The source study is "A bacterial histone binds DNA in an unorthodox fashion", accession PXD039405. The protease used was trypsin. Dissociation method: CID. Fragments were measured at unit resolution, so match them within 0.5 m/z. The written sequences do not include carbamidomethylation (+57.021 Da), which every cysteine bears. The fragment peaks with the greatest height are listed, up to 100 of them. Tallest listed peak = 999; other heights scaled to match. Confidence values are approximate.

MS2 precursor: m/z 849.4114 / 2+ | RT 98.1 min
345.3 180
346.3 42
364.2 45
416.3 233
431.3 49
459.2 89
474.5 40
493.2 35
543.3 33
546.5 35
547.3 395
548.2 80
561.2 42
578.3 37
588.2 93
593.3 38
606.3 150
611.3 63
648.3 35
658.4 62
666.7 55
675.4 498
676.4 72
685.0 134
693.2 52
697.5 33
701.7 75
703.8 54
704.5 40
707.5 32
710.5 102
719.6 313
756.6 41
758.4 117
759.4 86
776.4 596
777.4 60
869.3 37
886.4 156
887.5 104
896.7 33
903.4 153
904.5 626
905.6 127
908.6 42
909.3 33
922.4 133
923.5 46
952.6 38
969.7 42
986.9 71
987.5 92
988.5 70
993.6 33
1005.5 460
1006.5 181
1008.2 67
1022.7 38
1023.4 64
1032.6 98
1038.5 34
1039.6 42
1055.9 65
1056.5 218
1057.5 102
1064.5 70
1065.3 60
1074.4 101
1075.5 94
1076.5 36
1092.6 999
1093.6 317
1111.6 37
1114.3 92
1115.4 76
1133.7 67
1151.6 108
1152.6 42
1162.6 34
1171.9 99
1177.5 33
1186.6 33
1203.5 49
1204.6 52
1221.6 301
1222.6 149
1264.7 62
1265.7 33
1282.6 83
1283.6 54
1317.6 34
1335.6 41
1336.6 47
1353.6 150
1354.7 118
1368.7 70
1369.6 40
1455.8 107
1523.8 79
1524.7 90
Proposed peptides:
1. LESFESTQTQMAGLR 0.99
Modifications: none; Monoisotopic mass: 1696.8090 Da; Error: -0.5 ppm; Intensity explained: 72%; Backbone bonds with an ion: 12 of 14; Species: Bdellovibrio bacteriovorus; Observed mass: 1696.808 Da
Identified fragments: 345.3 (y3), 416.3 (y4), 459.2 (b4-H2O), 547.3 (y5), 548.2 (y5 isotope), 578.3 (a5), 588.2 (b5-H2O), 606.3 (b5), 611.3 (y11++), 658.4 (y6-NH3), 675.4 (y6), 676.4 (y6 isotope), 685.0 (y12++), 719.6 (y13-H2O++), 758.4 (y7-H2O), 776.4 (y7), 777.4 (y7 isotope), 886.4 (y8-H2O), 904.5 (y8), 905.6 (y8 isotope), 922.4 (b8), 923.5 (b8 isotope), 987.5 (y9-H2O), 1005.5 (y9), 1006.5 (y9 isotope), 1023.4 (b9), 1092.6 (y10), 1093.6 (y10 isotope), 1151.6 (b10), 1152.6 (b10 isotope), 1203.5 (y11-H2O), 1204.6 (y11-NH3), 1221.6 (y11), 1222.6 (y11 isotope), 1264.7 (b11-H2O), 1282.6 (b11), 1283.6 (b11 isotope), 1335.6 (b12-H2O), 1336.6 (b12-NH3), 1353.6 (b12), 1354.7 (b12 isotope), 1368.7 (y12), 1369.6 (y12 isotope), 1455.8 (y13), 1523.8 (b14), 1524.7 (b14 isotope)